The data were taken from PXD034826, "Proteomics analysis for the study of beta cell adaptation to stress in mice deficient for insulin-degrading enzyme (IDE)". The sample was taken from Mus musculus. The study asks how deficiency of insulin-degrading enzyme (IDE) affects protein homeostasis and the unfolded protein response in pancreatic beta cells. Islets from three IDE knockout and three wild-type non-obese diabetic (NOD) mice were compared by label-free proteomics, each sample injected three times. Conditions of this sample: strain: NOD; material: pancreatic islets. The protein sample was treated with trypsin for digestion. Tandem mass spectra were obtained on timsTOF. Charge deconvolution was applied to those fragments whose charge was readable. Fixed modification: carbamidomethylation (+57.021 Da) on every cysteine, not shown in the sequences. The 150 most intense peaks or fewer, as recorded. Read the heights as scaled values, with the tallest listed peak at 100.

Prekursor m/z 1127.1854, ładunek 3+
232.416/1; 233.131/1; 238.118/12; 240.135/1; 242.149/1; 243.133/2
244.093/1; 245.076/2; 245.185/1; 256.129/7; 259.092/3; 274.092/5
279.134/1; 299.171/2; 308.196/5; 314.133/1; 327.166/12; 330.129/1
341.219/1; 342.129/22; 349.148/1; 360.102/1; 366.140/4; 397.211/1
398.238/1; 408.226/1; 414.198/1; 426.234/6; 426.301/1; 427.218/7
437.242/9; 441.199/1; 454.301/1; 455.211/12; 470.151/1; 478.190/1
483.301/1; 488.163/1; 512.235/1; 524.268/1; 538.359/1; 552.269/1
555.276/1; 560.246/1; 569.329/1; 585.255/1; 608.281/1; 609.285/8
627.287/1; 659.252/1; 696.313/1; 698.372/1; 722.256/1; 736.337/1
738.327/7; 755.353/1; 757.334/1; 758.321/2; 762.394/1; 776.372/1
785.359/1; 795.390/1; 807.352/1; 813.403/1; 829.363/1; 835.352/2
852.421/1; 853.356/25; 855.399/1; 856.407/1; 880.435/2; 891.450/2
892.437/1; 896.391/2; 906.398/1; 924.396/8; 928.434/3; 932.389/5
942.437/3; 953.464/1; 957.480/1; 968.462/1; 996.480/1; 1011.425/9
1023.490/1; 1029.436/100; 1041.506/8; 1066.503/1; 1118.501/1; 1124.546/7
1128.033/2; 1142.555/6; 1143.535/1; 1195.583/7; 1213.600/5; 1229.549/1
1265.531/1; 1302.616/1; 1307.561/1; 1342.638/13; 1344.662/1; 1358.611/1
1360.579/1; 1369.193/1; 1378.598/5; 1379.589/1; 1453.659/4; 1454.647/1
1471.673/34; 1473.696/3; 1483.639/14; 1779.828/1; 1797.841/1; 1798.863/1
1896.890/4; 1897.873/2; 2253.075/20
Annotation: 722.26 is y7; 932.39 is y9 +PL; 1029.44 is y10 +P; 1483.64 is y14; 341.22 is b4; 454.30 is b5 +I; 569.33 is b6 +D; 698.37 is b7 +E; 813.40 is b8 +D; 942.44 is b9 +E; 1041.51 is b10 +V; 1142.56 is b11 +T; 1213.60 is b12 +A; 1342.64 is b13 +E; 1471.67 is b14 +E; 1797.84 is b18; 1896.89 is b19 +V; 1011.43 is y10-H2O; 795.39 is b8-H2O; 1023.49 is b10-H2O; 1124.55 is b11-H2O; 1195.58 is b12-H2O; 1453.66 is b14-H2O; 1779.83 is b18-H2O; 238.12 is internal-PSA-H2O; 242.15 is internal-AAV; 243.13 is internal-EI; 245.08 is internal-DE; 256.13 is internal-PSA; 259.09 is internal-EE; 308.20 is internal-IPP; 314.13 is internal-EPS; 327.17 is internal-PSAA; 330.13 is internal-AEE; 342.13 is internal-PDE; 360.10 is internal-DED; 397.21 is internal-PLEG; 426.23 is internal-PSAAV; 437.24 is internal-EIPP; 441.20 is internal-VPDE; 455.21 is internal-PDEI; 512.24 is internal-PLEGD; 552.27 is internal-PDEIP; 609.29 is internal-PPLEGD
Peptide candidates:
1. LGLGIDEDEVTAEEPSAAVPDEIPPLEGDEDAS [highly likely, 90%]
Molecular formula: C143H223N33O61 | Calculated monoisotopic mass: 3378.5362 Da | Error: -0.5 ppm | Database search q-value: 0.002 | Protein match: Heat shock protein HSP 90-beta (Hsp90ab1, P11499) | Residues: 686-718 | Termini: one end was not made by the enzyme | Order not shown by the fragments: L1-G4, P15-A18, P20-I23, P25-L26, E27-S33